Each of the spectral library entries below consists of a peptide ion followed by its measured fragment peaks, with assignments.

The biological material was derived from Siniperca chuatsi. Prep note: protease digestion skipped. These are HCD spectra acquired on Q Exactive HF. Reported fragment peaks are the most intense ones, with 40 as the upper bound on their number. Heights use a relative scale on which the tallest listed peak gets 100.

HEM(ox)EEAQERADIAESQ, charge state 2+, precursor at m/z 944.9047
110.072:60 [H immonium] 129.102:19
138.055:9 147.077:25 [y1]
217.082:10 [y2-NH3] 217.178:12
234.109:40 [y2] 239.114:28 [a2]
249.099:24 [b2-H2O] 267.109:94 [b2]
332.137:16 345.143:11 [y3-H2O]
396.134:9 [b3-H2O] 639.769:10
671.769:40 [b11 2+] 672.262:20
696.315:10 728.307:18 [b12 2+]
731.838:10 732.336:14
763.827:19 [b13 2+] 796.353:23
828.356:53 [b14 2+] 839.878:12
848.877:8 862.862:12 [b15-H2O 2+]
869.884:12 871.867:25 [b15 2+]
889.436:11 [y8] 903.899:20
912.905:100 [p-CH4SO 2+] 927.398:10
935.891:29 [p-H2O 2+] 1018.479:9 [y9]
1217.577:13 [y11] 1347.623:9
1475.651:12 [y13] 1558.691:21 [y14-CH4SO]
1622.679:13 [y14] 1687.730:11 [y15-CH4SO]
Confidence: 0.99

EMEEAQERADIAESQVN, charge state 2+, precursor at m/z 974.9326
101.071:31 [Q immonium] 102.055:24 [a1]
129.102:18 133.061:65 [y1]
185.092:12 199.071:17
201.087:52 [internal EA] 215.103:14 [y2-NH3]
216.098:100 [internal SQ] 228.134:12 [internal QV]
232.129:81 [y2] 233.095:29 [a2]
241.081:12 [internal EE-H2O] 243.080:20 [b2-H2O]
259.092:28 [internal EE] 261.090:26 [b2]
270.108:13 315.166:36 [internal SQV]
327.130:31 [internal ESQ-H2O] 330.129:14 [internal EEA]
342.177:16 [y3-H2O] 343.165:12 [y3-NH3]
345.141:21 [internal ESQ] 372.122:19 [b3-H2O]
390.133:19 [b3] 398.162:13
416.176:14 [internal AESQ] 430.194:14 [y4-NH3]
447.221:14 [y4] 501.164:13 [b4-H2O]
515.245:16 595.243:17 [b10 2+]
651.784:14 [b11 2+] 687.303:12 [b12 2+]
1171.469:24 [b10-H2O] 1189.480:50 [b10]
1284.554:17 [b11-H2O] 1302.564:43 [b11]
1373.601:30 [b12] 1502.645:33 [b13]
Confidence: 0.99